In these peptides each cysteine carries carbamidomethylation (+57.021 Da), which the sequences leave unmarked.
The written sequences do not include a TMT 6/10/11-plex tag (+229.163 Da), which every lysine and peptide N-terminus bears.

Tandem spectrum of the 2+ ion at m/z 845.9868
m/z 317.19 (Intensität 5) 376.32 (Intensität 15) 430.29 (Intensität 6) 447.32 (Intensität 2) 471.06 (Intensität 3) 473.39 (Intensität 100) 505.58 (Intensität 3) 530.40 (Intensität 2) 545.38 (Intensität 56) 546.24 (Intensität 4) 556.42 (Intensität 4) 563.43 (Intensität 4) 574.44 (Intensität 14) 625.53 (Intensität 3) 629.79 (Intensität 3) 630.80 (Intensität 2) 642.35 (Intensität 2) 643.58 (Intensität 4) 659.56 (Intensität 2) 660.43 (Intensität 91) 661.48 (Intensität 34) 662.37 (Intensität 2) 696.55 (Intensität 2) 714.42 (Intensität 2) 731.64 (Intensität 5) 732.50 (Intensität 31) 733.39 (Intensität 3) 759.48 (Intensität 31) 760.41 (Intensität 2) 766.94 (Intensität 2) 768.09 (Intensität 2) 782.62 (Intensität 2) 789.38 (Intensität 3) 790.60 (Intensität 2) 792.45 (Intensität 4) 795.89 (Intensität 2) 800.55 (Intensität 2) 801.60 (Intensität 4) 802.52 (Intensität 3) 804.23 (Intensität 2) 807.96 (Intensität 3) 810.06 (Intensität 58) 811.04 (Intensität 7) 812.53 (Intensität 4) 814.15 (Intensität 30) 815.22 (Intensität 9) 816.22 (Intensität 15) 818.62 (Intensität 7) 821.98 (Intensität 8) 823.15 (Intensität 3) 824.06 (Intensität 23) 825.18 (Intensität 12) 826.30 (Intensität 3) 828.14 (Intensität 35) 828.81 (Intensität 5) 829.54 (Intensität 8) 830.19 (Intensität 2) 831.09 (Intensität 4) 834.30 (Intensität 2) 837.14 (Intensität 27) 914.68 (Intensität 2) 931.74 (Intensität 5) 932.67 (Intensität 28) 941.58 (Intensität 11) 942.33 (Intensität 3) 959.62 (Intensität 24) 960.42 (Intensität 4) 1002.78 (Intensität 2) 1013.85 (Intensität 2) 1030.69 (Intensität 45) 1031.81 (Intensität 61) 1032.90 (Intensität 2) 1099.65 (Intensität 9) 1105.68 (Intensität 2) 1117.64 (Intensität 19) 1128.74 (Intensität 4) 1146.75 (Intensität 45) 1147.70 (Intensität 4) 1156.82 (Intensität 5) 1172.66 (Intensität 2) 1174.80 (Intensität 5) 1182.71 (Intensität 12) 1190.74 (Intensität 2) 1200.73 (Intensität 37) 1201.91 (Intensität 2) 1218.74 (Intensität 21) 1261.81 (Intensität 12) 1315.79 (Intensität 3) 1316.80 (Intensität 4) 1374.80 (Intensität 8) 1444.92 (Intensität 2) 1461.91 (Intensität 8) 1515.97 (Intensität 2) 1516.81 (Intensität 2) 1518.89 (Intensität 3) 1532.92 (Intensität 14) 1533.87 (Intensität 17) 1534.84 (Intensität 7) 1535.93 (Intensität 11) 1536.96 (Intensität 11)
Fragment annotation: 473.39 [y2]; 660.43 [b4]; 1031.81 [y8]; 545.38 [b3]; 1030.69 [b8]; 1146.75 [y9]; 1200.73 [b10-18]; 661.48 [y4]; 732.50 [y5]; 759.48 [b5]; 932.67 [y7]; 837.14 [precursor-18(2+)]; 959.62 [b7]; 1218.74 [b10]; 1117.64 [b9]; 376.32 [y1]; 574.44 [y3]; 1261.81 [y10]; 941.58 [b7-18]; 1099.65 [b9-18]; 1374.80 [y11]; 430.29 [b2]; 317.19 [b1]; 960.42 [b7 13C]; 1128.74 [y9-18]; 556.42 [y3-18]; 1147.70 [y9 13C]; 546.24 [b3 13C]; 1315.79 [b11]; 733.39 [y5 13C]; 1190.74 [a10]; 760.41 [b5 13C]; 642.35 [b4-18]; 914.68 [y7-18]; 1201.91 [b10-18 13C]; 662.37 [y4 13C]; 714.42 [y5-18]; 1032.90 [y8 13C]
Candidate peptides:
1. SLDDVSLASTPK 99%
Modified residues: only the fixed ones | Elemental formula: C68[13C]8H129N15[15N]2O25 | Calculated monoisotopic mass: 1689.9555 Da | Explained intensity: 65% | Backbone bonds with an ion: 10 of 11 | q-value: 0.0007

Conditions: The specimen is from Homo sapiens. Sample details: run type: fraction series; strain: Jurkat; material: cells; health: T-cell acute lymphoblastic leukemia cell line; time: 4 hours; tmt channels: vehicle (DMSO) x3, ALV1 1 µM, ALV2 1 µM; fraction: 18. Peptides were produced with trypsin as the protease. Measured on Orbitrap Fusion Lumos (CID). Fragment masses are of low resolution, good to about 0.5 m/z.